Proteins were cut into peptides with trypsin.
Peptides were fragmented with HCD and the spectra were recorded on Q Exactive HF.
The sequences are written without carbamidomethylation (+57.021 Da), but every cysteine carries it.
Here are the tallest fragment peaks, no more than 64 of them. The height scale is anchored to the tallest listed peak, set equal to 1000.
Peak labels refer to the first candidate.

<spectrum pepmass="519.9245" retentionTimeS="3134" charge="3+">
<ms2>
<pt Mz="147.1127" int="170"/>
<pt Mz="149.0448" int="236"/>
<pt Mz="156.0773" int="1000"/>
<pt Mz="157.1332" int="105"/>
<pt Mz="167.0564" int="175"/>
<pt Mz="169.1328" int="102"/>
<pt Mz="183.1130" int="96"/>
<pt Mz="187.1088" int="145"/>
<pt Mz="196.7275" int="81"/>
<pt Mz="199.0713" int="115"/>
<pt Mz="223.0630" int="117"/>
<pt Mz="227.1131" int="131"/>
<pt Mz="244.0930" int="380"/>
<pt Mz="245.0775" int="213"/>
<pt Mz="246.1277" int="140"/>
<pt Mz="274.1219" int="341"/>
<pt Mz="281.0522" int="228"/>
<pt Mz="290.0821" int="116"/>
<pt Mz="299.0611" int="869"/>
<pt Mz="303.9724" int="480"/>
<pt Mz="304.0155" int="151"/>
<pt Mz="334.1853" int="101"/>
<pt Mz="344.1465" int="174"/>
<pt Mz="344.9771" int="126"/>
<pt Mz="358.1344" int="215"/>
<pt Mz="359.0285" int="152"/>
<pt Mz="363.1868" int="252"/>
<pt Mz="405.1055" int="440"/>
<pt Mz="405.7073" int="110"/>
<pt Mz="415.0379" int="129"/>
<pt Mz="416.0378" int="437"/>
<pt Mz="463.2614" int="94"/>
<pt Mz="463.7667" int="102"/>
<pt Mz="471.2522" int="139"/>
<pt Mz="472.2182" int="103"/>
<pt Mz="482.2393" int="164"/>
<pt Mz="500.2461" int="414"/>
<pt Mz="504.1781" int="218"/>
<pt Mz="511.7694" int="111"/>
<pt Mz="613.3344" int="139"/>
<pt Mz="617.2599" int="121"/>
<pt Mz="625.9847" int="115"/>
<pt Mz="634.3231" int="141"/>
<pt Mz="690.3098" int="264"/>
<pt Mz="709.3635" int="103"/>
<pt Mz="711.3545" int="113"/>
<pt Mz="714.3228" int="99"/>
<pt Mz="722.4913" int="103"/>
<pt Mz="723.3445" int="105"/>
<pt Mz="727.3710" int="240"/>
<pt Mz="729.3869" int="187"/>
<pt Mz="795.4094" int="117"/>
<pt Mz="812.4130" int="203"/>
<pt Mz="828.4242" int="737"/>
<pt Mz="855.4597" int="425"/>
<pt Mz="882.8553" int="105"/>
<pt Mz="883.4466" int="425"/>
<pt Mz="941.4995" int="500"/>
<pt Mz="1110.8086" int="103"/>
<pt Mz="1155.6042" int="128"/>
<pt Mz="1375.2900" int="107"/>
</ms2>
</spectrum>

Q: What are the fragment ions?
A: 828.4242: y(7), 941.4995: y(8), 405.1055: int CED, 500.2461: y(4), 274.1219: b(2), 363.1868: y(3), 727.3710: y(6), 504.1781: int CEDV, 344.1465: int EDV, 147.1127: y(1), 482.2393: y(4)-H2O, 634.3231: y(11)-NH3²⁺, 246.1277: a(2), 613.3344: y(5), 471.2522: y(8)²⁺, 1155.6042: y(10), 617.2599: b(5), 405.7073: y(7)-H2O²⁺, 709.3635: y(6)-H2O, 714.3228: y(12)-NH3²⁺

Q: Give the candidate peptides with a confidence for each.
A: LCEDVLTNIHTDK
Match probability: 0.99

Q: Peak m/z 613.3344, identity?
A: The ion observed at m/z 613.3344 is y(5). It represents the last 5 residues (IHTDK), charge 1+.

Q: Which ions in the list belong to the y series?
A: y1, y3, y4, y5, y6, y7, y8 and y10.

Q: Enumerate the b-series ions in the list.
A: b2 and b5.